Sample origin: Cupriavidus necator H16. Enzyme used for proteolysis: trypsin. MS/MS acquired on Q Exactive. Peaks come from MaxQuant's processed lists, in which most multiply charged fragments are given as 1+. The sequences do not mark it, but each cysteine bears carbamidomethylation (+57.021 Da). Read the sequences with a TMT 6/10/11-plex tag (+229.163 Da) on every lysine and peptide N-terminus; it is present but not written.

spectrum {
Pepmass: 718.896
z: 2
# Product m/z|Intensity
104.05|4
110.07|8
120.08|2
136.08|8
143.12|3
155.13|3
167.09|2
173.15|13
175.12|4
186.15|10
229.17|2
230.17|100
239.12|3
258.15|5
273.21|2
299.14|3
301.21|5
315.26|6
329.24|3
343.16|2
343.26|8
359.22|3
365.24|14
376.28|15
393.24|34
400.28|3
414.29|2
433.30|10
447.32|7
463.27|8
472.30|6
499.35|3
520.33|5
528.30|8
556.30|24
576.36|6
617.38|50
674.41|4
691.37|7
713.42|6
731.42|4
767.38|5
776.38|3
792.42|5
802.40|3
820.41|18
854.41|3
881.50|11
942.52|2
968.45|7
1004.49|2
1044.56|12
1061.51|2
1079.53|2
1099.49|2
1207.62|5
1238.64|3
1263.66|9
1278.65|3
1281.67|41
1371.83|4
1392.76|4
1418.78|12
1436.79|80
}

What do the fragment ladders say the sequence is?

Taking the precursor at m/z 718.896 with its charge of 2+, we get a neutral mass of 1435.777 Da.

y ions: C-terminus first, starting mass water plus a proton (19.018):
y1 376.28: +357.26 = K(+229.16)
y2 433.30: +57.02 = G
y3 520.33: +87.03 = S
y4 617.38: +97.05 = P
y6 881.50: +264.12 = a gap that may be T + Y (this step gives no order)
y7 1044.56: +163.06 = Y
MH+ - last y ion: 392.22 = Y with the terminal +229.16

Reading from the N-terminal end, the b series starts at a proton (1.007):
b1 393.24: +392.23 = Y with the terminal +229.16
b2 556.30: +163.06 = Y
b4 820.41: +264.11 = a gap that may be T + Y (this step gives no order)
b6 1004.49: +184.08 = a gap that may be P + S (this step gives no order)
b7 1061.51: +57.02 = G
Spacing between the final b ion and MH+ minus water: 357.26 = K(+229.16)

Putting the steps together: YY<gap 264.11>PSGK. This is not a full sequence.

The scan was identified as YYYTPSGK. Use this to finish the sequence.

264.11 = YT (calculated 264.111)
The whole peptide comes to 1435.775 Da, against 1435.777 measured.

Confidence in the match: confident
Explained peaks:
| m/z | ion |
|---|---|
| 136.08 | immonium Y |
| 230.17 | tag ion |
| 343.16 | internal TPSG |
| 365.24 | a1 |
| 376.28 | y1 |
| 393.24 | b1 |
| 433.30 | y2 |
| 520.33 | y3 |
| 528.30 | a2 |
| 556.30 | b2 |
| 617.38 | y4 |
| 691.37 | a3 |
| 792.42 | a4 |
| 802.40 | b4-H2O |
| 820.41 | b4 |
| 881.50 | y6 |
| 1004.49 | b6 |
| 1044.56 | y7 |
| 1061.51 | b7 |
| 1436.79 | p |